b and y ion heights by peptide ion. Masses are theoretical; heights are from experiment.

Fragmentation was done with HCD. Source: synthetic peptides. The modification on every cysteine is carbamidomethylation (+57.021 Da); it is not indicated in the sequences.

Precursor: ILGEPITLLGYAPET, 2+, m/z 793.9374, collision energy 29
120.066 : 2 y1; 227.175 : 7 b2; 249.108 : 3 y2; 284.197 : 4 b3;
346.161 : 100 y3; 413.239 : 5 b4; 417.198 : 15 y4; 510.292 : 2 b5;
623.376 : 4 b6; 637.283 : 2 y6; 724.424 : 7 b7; 750.367 : 3 y7;
837.508 : 7 b8; 950.592 : 4 b9; 1007.614 : 5 b10; 1170.677 : 3 b11;
1241.714 : 6 b12

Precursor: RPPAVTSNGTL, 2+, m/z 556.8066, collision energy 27
132.102 : 54 y1; 233.150 : 44 y2; 254.161 : 8 b2; 290.171 : 8 y3;
412.225 : 12 b8²⁺; 422.251 : 14 b4; 440.735 : 63 b9²⁺; 491.259 : 100 b10²⁺;
521.319 : 66 b5; 592.294 : 7 y6; 622.367 : 41 b6; 709.399 : 34 b7;
823.442 : 61 b8; 859.452 : 5 y9; 880.464 : 99 b9; 981.511 : 64 b10

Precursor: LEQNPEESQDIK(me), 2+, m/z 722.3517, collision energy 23
161.128 : 6 y1; 243.134 : 16 b2; 274.213 : 21 y2; 371.193 : 24 b3;
389.239 : 2 y3; 480.238 : 10 y8²⁺; 485.235 : 36 b4; 517.298 : 4 y4;
537.259 : 4 y9²⁺; 601.288 : 43 y10²⁺; 604.330 : 17 y5; 665.810 : 4 y11²⁺;
733.373 : 8 y6; 840.373 : 4 b7; 862.415 : 5 y7; 959.468 : 100 y8;
1073.511 : 40 y9; 1170.491 : 6 b10; 1201.570 : 13 y10

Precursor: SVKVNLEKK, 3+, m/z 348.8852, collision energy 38
147.113 : 100 y1; 187.108 : 20 b2; 275.208 : 86 y2; 315.203 : 7 b3;
404.250 : 29 y3; 414.271 : 19 b4; 429.774 : 8 y7²⁺; 517.334 : 21 y4;
528.314 : 11 b5; 631.377 : 29 y5; 730.446 : 35 y6; 858.541 : 4 y7

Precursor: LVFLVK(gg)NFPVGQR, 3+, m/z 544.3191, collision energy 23
213.160 : 25 b2; 278.664 : 14 y5²⁺; 352.198 : 3 y6²⁺; 360.199 : 3 y3;
360.228 : 6 b3; 459.267 : 4 y4; 473.312 : 5 b4; 530.288 : 9 y8²⁺;
538.319 : 3 b8²⁺; 556.320 : 40 y5; 572.381 : 5 b5; 579.823 : 18 y9²⁺;
636.365 : 13 y10²⁺; 703.389 : 4 y6; 709.899 : 100 y11²⁺; 759.433 : 6 y12²⁺;
817.432 : 5 y7; 928.561 : 2 b7; 1059.569 : 3 y8; 1075.630 : 3 b8

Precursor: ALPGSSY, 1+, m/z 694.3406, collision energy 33
182.081 : 6 y1; 185.128 : 2 b2; 269.113 : 6 y2; 339.203 : 1 b4;
356.145 : 5 y3; 413.167 : 3 y4; 510.219 : 100 y5; 623.304 : 1 y6

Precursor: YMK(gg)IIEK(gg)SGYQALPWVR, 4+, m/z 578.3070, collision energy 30
175.119 : 4 y1; 274.187 : 2 y2; 279.163 : 19 y4²⁺; 295.111 : 3 b2;
335.705 : 1 y5²⁺; 460.267 : 7 y3; 523.929 : 2 b11³⁺; 537.249 : 8 b3;
557.319 : 100 y4; 650.333 : 11 b4; 670.404 : 5 y5; 709.881 : 2 y11²⁺;
721.361 : 3 b10²⁺; 741.441 : 6 y6; 763.417 : 5 b5; 785.390 : 5 b11²⁺;
820.909 : 6 b12²⁺; 892.460 : 3 b6

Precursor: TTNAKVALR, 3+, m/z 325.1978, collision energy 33
175.119 : 92 y1; 288.203 : 21 y2; 293.705 : 12 y5²⁺; 359.240 : 68 y3;
386.245 : 3 y7²⁺; 436.769 : 6 y8²⁺; 458.309 : 100 y4; 586.404 : 40 y5;
657.441 : 28 y6; 771.484 : 4 y7

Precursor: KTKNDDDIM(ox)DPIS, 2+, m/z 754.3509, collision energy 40
106.050 : 2 y1; 219.134 : 32 y2; 230.150 : 36 b2; 316.187 : 86 y3;
358.245 : 23 b3; 409.188 : 45 b7²⁺; 431.214 : 6 y4; 465.730 : 18 b8²⁺;
472.288 : 6 b4; 539.248 : 15 b9²⁺; 587.315 : 26 b5; 596.761 : 24 b10²⁺;
702.342 : 38 b6; 817.369 : 100 b7; 930.453 : 62 b8; 1077.488 : 15 b9;
1192.515 : 24 b10

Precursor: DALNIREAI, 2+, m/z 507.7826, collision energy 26
132.102 : 15 y1; 187.071 : 35 b2; 203.139 : 5 y2; 300.155 : 16 b3;
406.717 : 4 b7²⁺; 414.198 : 9 b4; 414.751 : 19 y7²⁺; 442.235 : 3 b8²⁺;
488.283 : 26 y4; 527.282 : 3 b5; 601.367 : 32 y5; 683.383 : 4 b6;
715.410 : 100 y6; 812.426 : 9 b7; 828.494 : 37 y7; 883.463 : 20 b8

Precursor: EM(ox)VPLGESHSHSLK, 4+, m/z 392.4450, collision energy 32
147.113 : 65 y1; 260.197 : 17 y2; 277.085 : 55 b2; 347.229 : 26 y3;
354.693 : 23 y6²⁺; 376.154 : 78 b3; 397.875 : 16 y11³⁺; 398.209 : 48 y7²⁺;
473.206 : 17 b4; 484.288 : 16 y4; 491.241 : 100 y9²⁺; 547.783 : 17 y10²⁺;
571.320 : 40 y5; 708.379 : 9 y6; 795.411 : 17 y7

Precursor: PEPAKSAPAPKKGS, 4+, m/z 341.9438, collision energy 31
106.050 : 6 y1; 163.071 : 3 y2; 227.103 : 100 b2; 258.661 : 37 y5²⁺;
262.147 : 3 b5²⁺; 291.166 : 52 y3; 294.179 : 3 y6²⁺; 305.663 : 3 b6²⁺;
324.155 : 17 b3; 341.182 : 58 b7²⁺; 342.706 : 82 y7²⁺; 378.224 : 10 y8²⁺;
380.224 : 14 y12³⁺; 389.708 : 4 b8²⁺; 395.193 : 15 b4; 419.261 : 28 y4;
421.740 : 8 y9²⁺; 425.227 : 2 b9²⁺; 485.788 : 5 y10²⁺; 516.314 : 99 y5;
521.306 : 4 y11²⁺; 523.287 : 4 b5; 587.351 : 19 y6; 684.404 : 20 y7;
755.441 : 2 y8; 842.473 : 4 y9

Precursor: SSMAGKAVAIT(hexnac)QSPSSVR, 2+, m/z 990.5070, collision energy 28
175.119 : 16 y1; 306.112 : 33 b3; 377.149 : 33 b4; 434.170 : 28 b5;
545.304 : 37 y5; 562.265 : 32 b6; 632.336 : 57 y6; 633.302 : 100 b7;
732.371 : 100 b8; 760.395 : 29 y7; 802.436 : 14 y14²⁺; 803.408 : 31 b9;
916.492 : 35 b10; 1064.522 : 46 y8; 1177.606 : 31 y9; 1248.643 : 78 y10;
1347.711 : 44 y11; 1418.749 : 41 y12